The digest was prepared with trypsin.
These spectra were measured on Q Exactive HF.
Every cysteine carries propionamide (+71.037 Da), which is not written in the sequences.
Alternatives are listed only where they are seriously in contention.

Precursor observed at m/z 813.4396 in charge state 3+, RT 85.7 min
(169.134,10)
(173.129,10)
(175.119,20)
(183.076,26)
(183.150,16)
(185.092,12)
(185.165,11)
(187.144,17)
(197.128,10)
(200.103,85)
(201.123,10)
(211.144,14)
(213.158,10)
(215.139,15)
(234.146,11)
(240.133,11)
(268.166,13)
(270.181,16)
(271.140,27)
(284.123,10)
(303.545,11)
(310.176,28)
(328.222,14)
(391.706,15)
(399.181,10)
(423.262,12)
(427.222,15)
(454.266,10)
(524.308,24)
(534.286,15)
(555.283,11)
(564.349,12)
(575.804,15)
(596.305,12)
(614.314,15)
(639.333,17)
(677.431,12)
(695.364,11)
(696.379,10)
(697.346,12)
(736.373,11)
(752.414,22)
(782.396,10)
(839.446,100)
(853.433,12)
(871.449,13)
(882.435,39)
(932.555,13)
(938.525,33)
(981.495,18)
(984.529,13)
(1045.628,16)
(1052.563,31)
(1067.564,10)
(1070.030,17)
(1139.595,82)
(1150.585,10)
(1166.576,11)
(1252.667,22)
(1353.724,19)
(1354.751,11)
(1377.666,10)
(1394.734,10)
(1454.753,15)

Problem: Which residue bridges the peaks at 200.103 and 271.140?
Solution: A residue mass of 71.037, that of alanine (A), matches the observed gap of 71.037.

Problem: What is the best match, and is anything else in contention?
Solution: AQAETIVSALTTLSNVSLDTIYK - 0.99

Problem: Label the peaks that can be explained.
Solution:
- 839.45: y7
- 200.10: b2
- 1139.60: y10
- 938.53: y8
- 1052.56: y9
- 310.18: y2
- 271.14: b3
- 183.08: b2-NH3
- 524.31: y4
- 1252.67: y11
- 752.41: y6
- 1353.72: y12
- 639.33: y5
- 187.14: int TI-CO
- 614.31: b6
- 215.14: int TI
- 1454.75: y13
- 984.53: b10
- 871.45: b9
- 853.43: b9-H2O
- 596.31: b6-H2O
- 423.26: y3
- 185.17: int IV-CO
- 695.36: b7-H2O
- 201.12: int LS
- 1067.56: b11-H2O
- 173.13: int LS-CO
- 197.13: int TI-H2O
- 213.16: int IV
- 782.40: b8-H2O

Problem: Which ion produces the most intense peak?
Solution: m/z 839.446 is labelled y7, which refers to the last 7 residues (SLDTIYK), charge 1+.

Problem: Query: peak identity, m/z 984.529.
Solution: mz=984.529; ion=b10; description=the first 10 residues (AQAETIVSAL), charge 1+